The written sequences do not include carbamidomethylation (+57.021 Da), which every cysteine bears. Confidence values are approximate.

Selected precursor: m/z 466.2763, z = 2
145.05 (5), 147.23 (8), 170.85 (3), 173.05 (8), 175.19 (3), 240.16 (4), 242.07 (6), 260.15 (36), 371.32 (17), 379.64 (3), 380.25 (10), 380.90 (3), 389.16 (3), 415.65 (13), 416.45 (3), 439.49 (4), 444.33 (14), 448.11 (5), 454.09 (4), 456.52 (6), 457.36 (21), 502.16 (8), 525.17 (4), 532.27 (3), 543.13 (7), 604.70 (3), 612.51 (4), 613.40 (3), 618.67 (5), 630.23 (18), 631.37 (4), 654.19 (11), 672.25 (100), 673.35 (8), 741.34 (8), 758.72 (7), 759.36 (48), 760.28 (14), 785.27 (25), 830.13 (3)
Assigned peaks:
ion	m/z
a(2)	145.05
b(2)	173.05
y(2)-H2O	242.07
y(2)	260.15
y(6)-H2O++ or y(3)-H2O	371.32
y(6)++	380.25
y(3)	389.16
y(7)++	415.65
p-H2O++	457.36
y(4)	502.16
b(5)-H2O	525.17
b(5)	543.13
y(5)	630.23
y(5) M+1	631.37
b(6)-H2O	654.19
b(6)	672.25
b(6) M+1	673.35
y(6)-H2O	741.34
y(6)	759.36
y(6) M+1	760.28
b(7)	785.27
Proposed sequence: TAEKLEIK
Est. probability: 99%
Also possible: n/a
Mods: none
Molecular formula: C41H74N10O14
Calculated mass: 930.5386 Da
Backbone bonds with an ion: 7 of 7
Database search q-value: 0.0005
Organism: Trichococcus patagoniensis
Order taken from the database: none

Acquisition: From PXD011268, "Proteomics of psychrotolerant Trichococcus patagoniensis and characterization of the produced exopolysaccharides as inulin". The sample was taken from Trichococcus patagoniensis. The sample: strain: DSM 18806T; material: cells; treatment: growth at 30 °C; extract: French press lysate, in-gel tryptic digest; fraction: gel slice d. The proteins had been digested by trypsin. Recorded with CID fragmentation (instrument: LTQ Orbitrap). Low-resolution MS/MS; allow 0.5 m/z on fragment masses.